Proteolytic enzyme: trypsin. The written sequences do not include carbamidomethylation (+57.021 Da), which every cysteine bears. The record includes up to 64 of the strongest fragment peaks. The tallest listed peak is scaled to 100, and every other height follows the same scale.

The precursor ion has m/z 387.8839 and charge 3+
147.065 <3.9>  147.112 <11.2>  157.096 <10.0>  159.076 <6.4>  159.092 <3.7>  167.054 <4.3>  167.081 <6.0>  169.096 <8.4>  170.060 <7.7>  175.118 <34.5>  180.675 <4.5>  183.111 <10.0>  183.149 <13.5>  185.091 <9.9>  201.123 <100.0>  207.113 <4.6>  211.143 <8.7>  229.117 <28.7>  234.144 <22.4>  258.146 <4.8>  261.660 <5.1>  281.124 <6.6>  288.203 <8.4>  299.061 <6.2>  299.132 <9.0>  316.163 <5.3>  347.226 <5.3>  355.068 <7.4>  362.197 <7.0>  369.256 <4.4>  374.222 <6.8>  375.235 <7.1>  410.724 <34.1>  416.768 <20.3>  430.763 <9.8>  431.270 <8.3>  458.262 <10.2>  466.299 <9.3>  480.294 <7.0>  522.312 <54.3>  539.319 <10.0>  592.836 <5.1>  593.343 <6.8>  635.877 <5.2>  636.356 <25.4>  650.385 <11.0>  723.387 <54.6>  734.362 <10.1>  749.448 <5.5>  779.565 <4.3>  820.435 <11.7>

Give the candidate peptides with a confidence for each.
DLLPSNPHLR - high, 99%

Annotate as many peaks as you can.
175.118,y1
288.203,y2
522.312,y4
261.660,y4²⁺
636.356,y5
723.387,y6
362.197,y6²⁺
820.435,y7
410.724,y7²⁺
229.117,b2
458.262,y8-H2O²⁺
201.123,a2
157.096,int. PS-CO
167.081,int. PS-H2O
183.149,int. LP-CO
185.091,int. PS
211.143,int. LP
281.124,int. PSN-H2O
299.132,int. PSN